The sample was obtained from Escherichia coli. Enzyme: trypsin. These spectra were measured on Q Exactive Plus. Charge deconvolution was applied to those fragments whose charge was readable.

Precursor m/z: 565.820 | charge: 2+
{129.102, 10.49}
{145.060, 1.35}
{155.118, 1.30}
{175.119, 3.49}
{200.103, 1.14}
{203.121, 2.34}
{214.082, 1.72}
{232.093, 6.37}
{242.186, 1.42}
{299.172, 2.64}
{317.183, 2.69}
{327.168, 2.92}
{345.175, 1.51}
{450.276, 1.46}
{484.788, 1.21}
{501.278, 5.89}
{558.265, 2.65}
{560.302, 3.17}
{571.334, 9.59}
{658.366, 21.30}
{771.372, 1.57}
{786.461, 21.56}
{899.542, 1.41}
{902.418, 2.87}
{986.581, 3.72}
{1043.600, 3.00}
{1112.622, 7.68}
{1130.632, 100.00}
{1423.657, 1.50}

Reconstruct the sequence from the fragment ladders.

The precursor appears at m/z 565.820 with charge 2+; its neutral mass is 1129.625 Da.

y ions read from the C-terminal end; the starting point is water plus a proton (19.018):
y1 175.119: +156.101 = R
y ion 571.334: +396.215 = a gap of unknown composition
y ion 658.366: +87.032 = S
y ion 786.461: +128.095 = K
y ion 899.542: +113.081 = L/I
y ion 986.581: +87.039 = S
y ion 1043.600: +57.019 = G
Step from the final y ion to the whole peptide (MH+): 87.03 = S

b ladder, read from the N-terminal end, beginning with a proton (1.007):
b2 145.060: +144.053 = tentatively G + S, order unknown
b3 232.093: +87.033 = S
b4 345.175: +113.082 = L/I
b6 560.302: +215.127 = tentatively K + S, order unknown

From these steps alone: SGSLKS(396.215 Da)R. Each L may be isoleucine.

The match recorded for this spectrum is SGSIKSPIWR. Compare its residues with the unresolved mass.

396.215 Da is PIW, whose residues add up to 396.216.
Calculated mass 1129.624 Da; observed 1129.625 Da.

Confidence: near certain
Ion assignments:
145.060 b2
175.119 y1
214.082 b3-H2O
232.093 b3
317.183 a4
327.168 b4-H2O
345.175 b4
450.276 y7++
484.788 y8-H2O++
560.302 b6
571.334 y4
658.366 y5
786.461 y6
899.542 y7
986.581 y8
1043.600 y9
1130.632 precursor